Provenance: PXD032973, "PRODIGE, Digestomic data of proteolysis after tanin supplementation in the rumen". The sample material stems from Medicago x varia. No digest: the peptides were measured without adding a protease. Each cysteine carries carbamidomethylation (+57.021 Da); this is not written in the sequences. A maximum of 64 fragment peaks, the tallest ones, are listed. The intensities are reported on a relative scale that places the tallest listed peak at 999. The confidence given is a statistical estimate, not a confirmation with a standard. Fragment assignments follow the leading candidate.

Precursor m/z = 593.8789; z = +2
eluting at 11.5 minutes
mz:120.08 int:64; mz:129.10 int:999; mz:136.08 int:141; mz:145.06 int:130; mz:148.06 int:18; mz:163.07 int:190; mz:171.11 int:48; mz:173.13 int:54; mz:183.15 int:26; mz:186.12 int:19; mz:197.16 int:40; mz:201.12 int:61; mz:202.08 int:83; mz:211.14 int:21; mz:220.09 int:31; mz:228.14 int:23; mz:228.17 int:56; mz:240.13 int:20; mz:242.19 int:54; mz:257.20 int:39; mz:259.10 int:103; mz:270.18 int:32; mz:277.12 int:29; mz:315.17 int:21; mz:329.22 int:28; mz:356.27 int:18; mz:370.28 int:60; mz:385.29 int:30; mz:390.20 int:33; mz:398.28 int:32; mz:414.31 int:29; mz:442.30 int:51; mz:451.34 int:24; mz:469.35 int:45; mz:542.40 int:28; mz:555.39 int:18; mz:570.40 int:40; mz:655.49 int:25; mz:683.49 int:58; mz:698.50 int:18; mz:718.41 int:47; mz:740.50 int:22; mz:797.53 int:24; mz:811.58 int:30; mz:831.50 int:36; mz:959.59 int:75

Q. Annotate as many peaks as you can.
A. {"163.07": "y(2)", "220.09": "y(3)", "277.12": "y(4)", "390.20": "y(5)", "718.41": "y(8)", "831.50": "y(9)", "959.59": "y(10)", "228.17": "b(2)", "356.27": "b(3)", "469.35": "b(4)", "145.06": "y(2)-H2O", "202.08": "y(3)-H2O", "259.10": "y(4)-H2O", "211.14": "b(2)-NH3", "451.34": "b(4)-H2O", "228.14": "int. LGG", "315.17": "int. LGGS", "329.22": "int. LKS", "370.28": "int. KKL", "442.30": "int. LKSI"}

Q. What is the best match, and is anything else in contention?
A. VKKLKSILGGSG
Confidence in the match: 99%

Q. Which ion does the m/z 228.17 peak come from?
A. What appears at m/z 228.17 is b(2), namely the first 2 residues (VK), charge 1+.

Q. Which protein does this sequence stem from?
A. Germin-like protein (11429465, G7L6U5, Medicago truncatula), residues 197 to 208.